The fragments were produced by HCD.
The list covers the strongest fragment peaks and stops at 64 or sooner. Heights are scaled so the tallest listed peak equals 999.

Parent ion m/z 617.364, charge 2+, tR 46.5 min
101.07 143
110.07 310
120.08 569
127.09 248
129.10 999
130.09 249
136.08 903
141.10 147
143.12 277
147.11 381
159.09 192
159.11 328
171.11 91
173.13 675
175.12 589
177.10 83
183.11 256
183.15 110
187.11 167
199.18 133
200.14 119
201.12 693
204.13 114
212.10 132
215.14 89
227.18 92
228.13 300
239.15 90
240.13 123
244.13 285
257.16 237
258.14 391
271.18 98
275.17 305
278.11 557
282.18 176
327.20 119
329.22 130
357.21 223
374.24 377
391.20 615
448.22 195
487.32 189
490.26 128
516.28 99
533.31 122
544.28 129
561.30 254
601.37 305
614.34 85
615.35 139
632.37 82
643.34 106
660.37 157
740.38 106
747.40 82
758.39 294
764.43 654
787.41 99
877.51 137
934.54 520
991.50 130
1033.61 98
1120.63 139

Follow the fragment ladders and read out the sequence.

The precursor at m/z 617.364 with charge 2+ has a neutral mass of 1232.713 Da.

With water plus a proton (19.018) as the starting point, the y ladder from the C-terminus reads:
y1 147.11: +128.09 = K
y2 275.17: +128.06 = Q
y3 374.24: +99.07 = V
y4 487.32: +113.08 = L/I
y5 601.37: +114.05 = N
y6 764.43: +163.06 = Y
y7 877.51: +113.08 = L/I
y8 934.54: +57.03 = G
y9 1033.61: +99.07 = V
y10 1120.63: +87.02 = S
Gap between the last y ion and the whole peptide (MH+): 113.09 = L/I

Beginning at a proton (1.007), read the b ions from the N-terminus:
b2 201.12: +200.11 = a gap that may be L/I + S, or T + V (this step gives no order)
b 357.21: +156.09 = a gap that may be R, or G + V (this step gives no order)
b 747.40: +390.19 = a gap, not read here

The match is the peptide ISVGIYNLVQK. Its calculated mass is 1232.713 Da. The mass differences alone cannot distinguish L from I.

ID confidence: 99%
What each peak is:
101.07	immonium Q
129.10	y1-H2O
130.09	y1-NH3
136.08	immonium Y
143.12	internal GI-CO
147.11	y1
159.11	internal SV-CO
171.11	internal GI
173.13	a2
183.11	b2-H2O
187.11	internal SV
200.14	internal NL-CO
201.12	b2
228.13	internal NL
244.13	internal SVG
257.16	y2-H2O
258.14	y2-NH3
275.17	y2
278.11	internal YN
282.18	b3-H2O
327.20	internal NLV
329.22	a4
357.21	b4
374.24	y3
391.20	internal IYN
448.22	internal GIYN
487.32	y4
490.26	internal YNLV
601.37	y5
615.35	b6-H2O
747.40	b7
764.43	y6
877.51	y7
934.54	y8
1033.61	y9
1120.63	y10